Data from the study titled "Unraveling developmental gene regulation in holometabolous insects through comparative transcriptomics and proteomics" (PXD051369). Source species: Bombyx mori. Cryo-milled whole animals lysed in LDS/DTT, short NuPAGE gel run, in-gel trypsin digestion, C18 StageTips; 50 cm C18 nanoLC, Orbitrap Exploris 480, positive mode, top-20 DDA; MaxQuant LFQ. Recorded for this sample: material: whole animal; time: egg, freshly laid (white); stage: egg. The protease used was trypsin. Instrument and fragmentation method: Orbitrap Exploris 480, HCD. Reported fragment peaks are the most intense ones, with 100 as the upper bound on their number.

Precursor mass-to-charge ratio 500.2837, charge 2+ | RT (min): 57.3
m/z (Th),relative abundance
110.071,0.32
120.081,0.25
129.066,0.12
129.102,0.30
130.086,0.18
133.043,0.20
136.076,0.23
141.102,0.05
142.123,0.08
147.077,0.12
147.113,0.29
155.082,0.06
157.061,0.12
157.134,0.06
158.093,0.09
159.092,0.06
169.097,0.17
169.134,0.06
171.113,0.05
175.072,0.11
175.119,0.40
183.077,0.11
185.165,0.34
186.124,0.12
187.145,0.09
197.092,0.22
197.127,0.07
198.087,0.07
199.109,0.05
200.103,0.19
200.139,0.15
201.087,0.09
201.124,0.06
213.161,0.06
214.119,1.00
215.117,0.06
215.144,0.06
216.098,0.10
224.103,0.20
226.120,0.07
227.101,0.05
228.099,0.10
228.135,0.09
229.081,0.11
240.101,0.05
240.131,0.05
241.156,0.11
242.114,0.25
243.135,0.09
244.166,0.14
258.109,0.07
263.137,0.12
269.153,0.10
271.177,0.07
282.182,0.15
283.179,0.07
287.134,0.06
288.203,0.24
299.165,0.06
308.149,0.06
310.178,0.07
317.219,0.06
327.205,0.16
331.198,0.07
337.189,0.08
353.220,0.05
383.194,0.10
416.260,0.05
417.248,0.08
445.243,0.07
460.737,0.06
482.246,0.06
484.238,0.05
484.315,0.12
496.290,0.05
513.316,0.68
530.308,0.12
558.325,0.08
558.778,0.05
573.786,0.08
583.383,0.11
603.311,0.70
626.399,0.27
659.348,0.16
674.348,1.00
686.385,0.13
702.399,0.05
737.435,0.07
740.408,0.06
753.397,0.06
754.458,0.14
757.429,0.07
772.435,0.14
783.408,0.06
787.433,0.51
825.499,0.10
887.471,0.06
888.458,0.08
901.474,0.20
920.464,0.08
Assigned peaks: 147.077 (a2); 157.061 (b2-H2O); 158.093 (y1-NH3); 175.072 (b2); 175.119 (y1); 228.099 (b3-H2O); 271.177 (y2-NH3); 288.203 (y2); 416.260 (y3); 496.290 (y4-NH3); 513.316 (y4); 626.399 (y5); 737.435 (y6-NH3); 754.458 (y6); 825.499 (y7)
Putative peptide: SSAQLPQLR
Assignment confidence: firm, 99%
Mods: none | Monoisotopic mass: 998.5509 Da | Cleavages seen: 7 of 8 | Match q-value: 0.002 | Neutral mass: 998.553 Da | Residues the ladder does not order: none